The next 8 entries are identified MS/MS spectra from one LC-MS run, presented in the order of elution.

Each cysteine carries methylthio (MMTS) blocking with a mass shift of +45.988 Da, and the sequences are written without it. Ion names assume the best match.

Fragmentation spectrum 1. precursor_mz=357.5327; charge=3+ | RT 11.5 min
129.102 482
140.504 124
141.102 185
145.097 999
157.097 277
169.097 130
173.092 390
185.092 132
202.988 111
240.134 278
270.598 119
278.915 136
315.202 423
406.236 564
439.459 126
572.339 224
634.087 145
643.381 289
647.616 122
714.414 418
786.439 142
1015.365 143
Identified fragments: y3+ +PAK at 315.202, y5+ +EK at 572.339, y6+ +A at 643.381, y7+ +A at 714.414, y8++ +P at 406.236, b2+ +TA at 173.092, y1-H2O+ at 129.102, a2+ at 145.097, PA-CO internal at 141.102, SP-CO internal at 157.097, PA internal at 169.097, SP internal at 185.092, PAA internal at 240.134
Best hit: TASPAAEKPAK (confidence 0.99)

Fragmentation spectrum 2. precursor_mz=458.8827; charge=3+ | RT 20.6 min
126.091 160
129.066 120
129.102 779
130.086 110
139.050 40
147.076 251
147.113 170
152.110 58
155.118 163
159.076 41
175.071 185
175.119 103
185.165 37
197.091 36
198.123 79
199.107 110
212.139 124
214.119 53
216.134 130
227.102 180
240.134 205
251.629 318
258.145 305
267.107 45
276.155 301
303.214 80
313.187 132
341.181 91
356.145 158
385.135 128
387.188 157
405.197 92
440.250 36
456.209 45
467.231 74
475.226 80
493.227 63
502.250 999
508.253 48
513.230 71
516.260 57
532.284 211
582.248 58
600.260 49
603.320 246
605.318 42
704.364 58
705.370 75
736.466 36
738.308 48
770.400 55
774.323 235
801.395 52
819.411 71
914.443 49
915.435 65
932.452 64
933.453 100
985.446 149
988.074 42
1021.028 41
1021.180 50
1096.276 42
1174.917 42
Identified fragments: y1+ +K at 147.113, y2+ +E at 276.155, y3+ +E at 405.197, y4+ +P at 502.250, y4++ at 251.629, y7++ +DGV at 387.188, y9+ +PD at 985.446, y9++ at 493.227, b2+ +SS at 175.071, b8+ at 774.323, y1-H2O+ at 129.102, y1-NH3+ at 130.086, y2-H2O+ at 258.145, a2+ at 147.076, SK-H2O internal at 198.123, PE-CO internal at 199.107, SK internal at 216.134, PE internal at 227.102, SKP internal at 313.187, KPD internal at 341.181, PEE internal at 356.145, PDDG internal at 385.135, KPDD internal at 456.209
Best hit: SSSKPDDGVPEEK (confidence 0.99)

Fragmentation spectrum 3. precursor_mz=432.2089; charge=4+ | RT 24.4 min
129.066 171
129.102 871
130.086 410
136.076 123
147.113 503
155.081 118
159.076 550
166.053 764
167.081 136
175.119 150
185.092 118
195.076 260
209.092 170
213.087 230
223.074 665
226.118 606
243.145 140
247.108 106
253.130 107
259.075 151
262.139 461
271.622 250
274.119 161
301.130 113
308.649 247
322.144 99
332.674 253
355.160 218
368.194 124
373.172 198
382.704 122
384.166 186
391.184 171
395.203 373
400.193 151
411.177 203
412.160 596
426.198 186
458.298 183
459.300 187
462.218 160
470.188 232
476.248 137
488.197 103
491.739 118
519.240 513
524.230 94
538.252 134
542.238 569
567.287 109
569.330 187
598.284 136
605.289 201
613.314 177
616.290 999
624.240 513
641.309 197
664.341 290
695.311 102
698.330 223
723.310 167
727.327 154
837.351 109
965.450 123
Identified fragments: y1+ +K at 147.113, y2+ +D at 262.139, y3+ +E at 391.184, y4+ +A at 462.218, y5+ +G at 519.240, y6+ +P at 616.290, y6++ at 308.649, y14++++ at 400.193, b8++ at 491.739, y1-H2O+ at 129.102, y1-NH3+ at 130.086, y3-H2O+ at 373.172, y6-H2O+ at 598.284, y7-NH3+ at 727.327, b2-H2O+ at 274.119, b3-H2O+ at 411.177, b3-NH3+ at 412.160, b5-NH3+ at 624.240, b6-NH3+ at 723.310, b7-NH3+ at 837.351, b8-NH3+ at 965.450, PGA internal at 226.118, PGAE internal at 355.160, PDVN internal at 426.198, PGAED internal at 470.188, immonium Y at 136.076
Best hit: QYHPDVNKQPGAEDK (confidence 0.99)

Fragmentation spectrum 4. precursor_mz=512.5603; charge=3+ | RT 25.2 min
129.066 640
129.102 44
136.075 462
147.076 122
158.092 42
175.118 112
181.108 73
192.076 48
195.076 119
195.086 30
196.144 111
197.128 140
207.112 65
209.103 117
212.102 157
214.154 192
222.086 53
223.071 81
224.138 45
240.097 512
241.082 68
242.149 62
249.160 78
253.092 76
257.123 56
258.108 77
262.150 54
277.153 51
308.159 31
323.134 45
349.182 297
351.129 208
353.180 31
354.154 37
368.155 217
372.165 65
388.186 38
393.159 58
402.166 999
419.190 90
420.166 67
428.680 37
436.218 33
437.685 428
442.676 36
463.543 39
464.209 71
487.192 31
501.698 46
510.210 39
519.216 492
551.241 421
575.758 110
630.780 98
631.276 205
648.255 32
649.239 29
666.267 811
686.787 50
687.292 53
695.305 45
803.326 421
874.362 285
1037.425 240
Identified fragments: y1+ +R at 175.118, y2+ +S at 262.150, y3+ +S at 349.182, y4+ +D at 464.209, y5+ +S at 551.241, y6+ +D at 666.267, y7+ +H at 803.326, y7++ at 402.166, y8+ +A at 874.362, y8++ at 437.685, y9+ +Y at 1037.425, y9++ at 519.216, y10++ +I at 575.758, b2+ +EQ at 258.108, y1-NH3+ at 158.092, y6-H2O+ at 648.255, y6-NH3+ at 649.239, y7-H2O++ at 393.159, y8-H2O++ at 428.680, y9-H2O++ at 510.210, y11-H2O++ at 630.780, y11-NH3++ at 631.276, y12-NH3++ at 695.305, b2-H2O+ at 240.097, b2-NH3+ at 241.082, b3-H2O+ at 368.155, AH-CO internal at 181.108, AH internal at 209.103, QI-CO internal at 214.154, QI internal at 242.149, IY-CO internal at 249.160, HD internal at 253.092, QQ internal at 257.123, IY internal at 277.153, YAH internal at 372.165, YAHD internal at 487.192, immonium Y at 136.075
Best hit: EQQIYAHDSDSSR (confidence 0.99)

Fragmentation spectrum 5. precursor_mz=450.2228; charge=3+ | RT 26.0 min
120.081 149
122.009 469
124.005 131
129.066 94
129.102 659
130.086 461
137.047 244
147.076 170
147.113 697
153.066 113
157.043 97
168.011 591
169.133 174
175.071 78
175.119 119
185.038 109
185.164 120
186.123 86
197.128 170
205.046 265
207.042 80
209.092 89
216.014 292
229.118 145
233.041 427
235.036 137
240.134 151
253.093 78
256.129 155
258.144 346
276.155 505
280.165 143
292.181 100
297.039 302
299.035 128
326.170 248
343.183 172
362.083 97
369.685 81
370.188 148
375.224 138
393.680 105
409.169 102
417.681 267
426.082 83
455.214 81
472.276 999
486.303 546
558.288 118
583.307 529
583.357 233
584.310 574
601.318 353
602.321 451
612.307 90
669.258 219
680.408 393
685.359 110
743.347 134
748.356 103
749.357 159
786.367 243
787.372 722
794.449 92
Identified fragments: y1+ +R at 175.119, y4+ +PLT at 486.303, y5+ +P at 583.357, y5++ at 292.181, y6+ +P at 680.408, y7+ +N at 794.449, b2+ +SS at 175.071, b6+ at 669.258, y3-H2O++ at 186.123, a2+ at 147.076
Best hit: SSQDHNPPPLTR (confidence 0.90)
Probable co-eluting peptide: CM(+15.99)EPVEK, charge 2, m/z 449.18; its peaks: y1+ at 147.113, y2+ at 276.155, b2+ at 297.039, y3+ at 375.224, b3+ at 426.082, y4+ at 472.276, y5+ at 601.318, y6+ at 748.356

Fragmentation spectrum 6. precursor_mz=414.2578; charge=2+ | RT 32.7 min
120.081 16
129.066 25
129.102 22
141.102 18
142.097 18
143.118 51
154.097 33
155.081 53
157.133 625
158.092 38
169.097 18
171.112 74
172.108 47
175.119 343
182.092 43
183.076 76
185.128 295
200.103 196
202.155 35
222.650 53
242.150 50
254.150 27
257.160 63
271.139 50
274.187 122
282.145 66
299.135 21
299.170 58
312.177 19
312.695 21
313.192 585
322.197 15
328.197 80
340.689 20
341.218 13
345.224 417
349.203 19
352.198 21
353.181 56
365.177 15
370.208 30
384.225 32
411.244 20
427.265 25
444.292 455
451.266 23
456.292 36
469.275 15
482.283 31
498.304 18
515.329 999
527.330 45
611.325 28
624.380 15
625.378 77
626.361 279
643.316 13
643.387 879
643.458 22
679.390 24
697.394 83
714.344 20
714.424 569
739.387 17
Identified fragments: y1+ +R at 175.119, y2+ +V at 274.187, y3+ +A at 345.224, y4+ +V at 444.292, y4++ at 222.650, y5+ +A at 515.329, y6+ +Q at 643.387, y6++ at 322.197, y7+ +A at 714.424, b2+ +LA at 185.128, b4+ +QA at 384.225, y1-NH3+ at 158.092, y2-NH3+ at 257.160, y3-NH3+ at 328.197, y4-NH3+ at 427.265, y5-NH3+ at 498.304, y6-NH3+ at 626.361, y7-NH3+ at 697.394, y7-NH3++ at 349.203, a2+ at 157.133, AV-CO internal at 143.118, AV internal at 171.112, AQ-CO internal at 172.108, AQ internal at 200.103, AVA internal at 242.150, AQA internal at 271.139, QAV internal at 299.170, AVAV internal at 341.218, AQAV internal at 370.208
Best hit: LAQAVAVR (confidence 0.99)
Probable co-eluting peptide: IEQMQEAVHR, charge 3, m/z 414.21; its peaks: y2+ at 312.177, y3+ at 411.244, y4+ at 482.283, y5+ at 611.325, y6+ at 739.387

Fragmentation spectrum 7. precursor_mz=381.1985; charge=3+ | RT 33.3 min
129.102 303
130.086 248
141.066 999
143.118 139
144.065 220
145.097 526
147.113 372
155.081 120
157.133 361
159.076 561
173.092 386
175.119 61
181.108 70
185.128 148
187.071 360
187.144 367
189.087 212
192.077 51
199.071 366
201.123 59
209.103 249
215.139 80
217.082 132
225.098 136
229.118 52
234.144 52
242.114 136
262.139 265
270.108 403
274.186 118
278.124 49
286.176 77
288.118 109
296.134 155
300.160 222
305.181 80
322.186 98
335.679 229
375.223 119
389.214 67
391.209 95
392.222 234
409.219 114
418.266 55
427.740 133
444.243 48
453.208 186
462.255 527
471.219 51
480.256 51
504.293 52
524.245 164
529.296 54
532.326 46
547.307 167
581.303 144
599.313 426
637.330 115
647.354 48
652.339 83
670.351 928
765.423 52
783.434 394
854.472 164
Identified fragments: y1+ +K at 147.113, y2+ +D at 262.139, y3+ +L at 375.223, y4+ +S at 462.255, y5+ +H at 599.313, y5++ at 300.160, y6+ +A at 670.351, y6++ at 335.679, y7+ +I at 783.434, y7++ at 392.222, y8+ +A at 854.472, y8++ at 427.740, b2+ +AD at 187.071, b3+ +T at 288.118, y1-H2O+ at 129.102, y1-NH3+ at 130.086, y4-H2O+ at 444.243, y5-H2O+ at 581.303, y6-H2O+ at 652.339, y7-H2O+ at 765.423, b3-H2O+ at 270.108, a2+ at 159.076, TA-CO internal at 145.097, TA-H2O internal at 155.081, AI-CO internal at 157.133, TA internal at 173.092, AH-CO internal at 181.108, AI internal at 185.128, DT-CO internal at 189.087, DT-H2O internal at 199.071, SL internal at 201.123, AH internal at 209.103, DT internal at 217.082, HS internal at 225.098, LD internal at 229.118, AHS-H2O internal at 278.124, TAI internal at 286.176, AHS internal at 296.134, IAH internal at 322.186, IAHS internal at 409.219, HSLD internal at 453.208
Best hit: ADTAIAHSLDK (confidence 0.99)

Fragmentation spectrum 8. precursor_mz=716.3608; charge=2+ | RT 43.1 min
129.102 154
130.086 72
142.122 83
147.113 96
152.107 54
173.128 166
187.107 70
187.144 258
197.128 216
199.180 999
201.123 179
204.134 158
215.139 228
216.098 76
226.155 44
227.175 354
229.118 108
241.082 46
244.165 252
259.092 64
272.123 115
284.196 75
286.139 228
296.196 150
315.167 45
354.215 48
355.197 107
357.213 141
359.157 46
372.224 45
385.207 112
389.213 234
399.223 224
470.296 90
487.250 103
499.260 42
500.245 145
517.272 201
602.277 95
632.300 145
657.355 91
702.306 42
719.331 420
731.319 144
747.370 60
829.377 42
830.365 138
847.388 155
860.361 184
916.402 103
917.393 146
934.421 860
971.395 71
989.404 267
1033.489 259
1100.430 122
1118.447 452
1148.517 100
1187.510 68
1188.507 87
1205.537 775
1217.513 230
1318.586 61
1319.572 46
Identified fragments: y1+ +K at 147.113, y2+ +G at 204.134, y4+ +GQ at 389.213, y5+ +Q at 517.272, y6+ +D at 632.300, y7+ +S at 719.331, y8+ +Q at 847.388, y9+ +S at 934.421, y10+ +V at 1033.489, y11+ +D at 1148.517, y12+ +G at 1205.537, b2+ +LL at 227.175, b3+ +G at 284.196, b4+ +D at 399.223, y1-H2O+ at 129.102, y1-NH3+ at 130.086, y2-NH3+ at 187.107, y3-NH3+ at 315.167, y5-NH3+ at 500.245, y7-NH3+ at 702.306, y8-H2O+ at 829.377, y8-NH3+ at 830.365, y9-H2O+ at 916.402, y9-NH3+ at 917.393, y12-NH3+ at 1188.507, a2+ at 199.180, SQ internal at 216.098, GDV internal at 272.123, LGD internal at 286.139, GDVS internal at 359.157, LGDV internal at 385.207
Best hit: LLGDVSQSDQGQGK (confidence 0.90)
Probable co-eluting peptide: LTVEEEEDDQPK, charge 2, m/z 716.33; its peaks: b2+ at 215.139, y2+ at 244.165, y3+ at 372.224, y4+ at 487.250, y5+ at 602.277, y6+ at 731.319, y7+ at 860.361, y8+ at 989.404, y9+ at 1118.447, y10+ at 1217.513

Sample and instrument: The sample originates from Marchantia polymorpha. Digestion of the proteins employed trypsin. For these measurements the instrument was Orbitrap Exploris 480 and fragmentation was done by HCD.